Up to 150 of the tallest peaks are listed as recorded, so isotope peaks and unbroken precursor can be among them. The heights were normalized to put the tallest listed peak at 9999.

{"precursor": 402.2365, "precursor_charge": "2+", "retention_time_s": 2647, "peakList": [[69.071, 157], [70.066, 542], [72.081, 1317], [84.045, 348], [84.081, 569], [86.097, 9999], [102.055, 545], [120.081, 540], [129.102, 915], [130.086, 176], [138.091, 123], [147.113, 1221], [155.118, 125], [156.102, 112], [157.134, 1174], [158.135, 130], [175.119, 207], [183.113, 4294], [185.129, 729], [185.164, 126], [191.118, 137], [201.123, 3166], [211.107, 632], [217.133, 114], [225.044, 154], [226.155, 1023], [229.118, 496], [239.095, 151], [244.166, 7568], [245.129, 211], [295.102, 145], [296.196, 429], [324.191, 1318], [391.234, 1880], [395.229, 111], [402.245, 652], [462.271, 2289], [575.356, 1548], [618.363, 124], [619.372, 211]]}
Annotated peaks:
147.113 y1
244.166 y2
391.234 y3
462.271 y4
575.356 y5
229.118 b2
129.102 y1-H2O
130.086 y1-NH3
226.155 y2-H2O
211.107 b2-H2O
324.191 b3-H2O
395.229 b4-H2O
102.055 a1
201.123 a2
157.134 int IA-CO
185.129 int IA
217.133 int FP-CO
245.129 int FP
70.066 imm P
72.081 imm V
84.045 imm E-H2O
84.081 imm K-NH3
86.097 imm L/I
120.081 imm F
158.135 int IA-CO M+1
Proposed peptides:
1. EVIAFPK - near certain
Chemical formula: C39H62N8O10
Error: -0.6 ppm
Intensity explained: 84%
Bonds covered: 5 of 6
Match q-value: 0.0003
Source protein: Aspartate--tRNA ligase (aspS, A0ACD4B8C9)
Position in protein: 553-559
Order taken from the database: E1-V2

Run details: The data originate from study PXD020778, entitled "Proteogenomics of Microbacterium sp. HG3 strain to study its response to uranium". Species of origin: Microbacterium sp. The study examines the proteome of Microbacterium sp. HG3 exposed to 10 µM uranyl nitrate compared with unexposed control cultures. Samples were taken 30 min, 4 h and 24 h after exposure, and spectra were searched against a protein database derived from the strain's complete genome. Sample conditions: strain: HG3. The proteins had been digested by trypsin. The spectra were recorded on Q Exactive HF.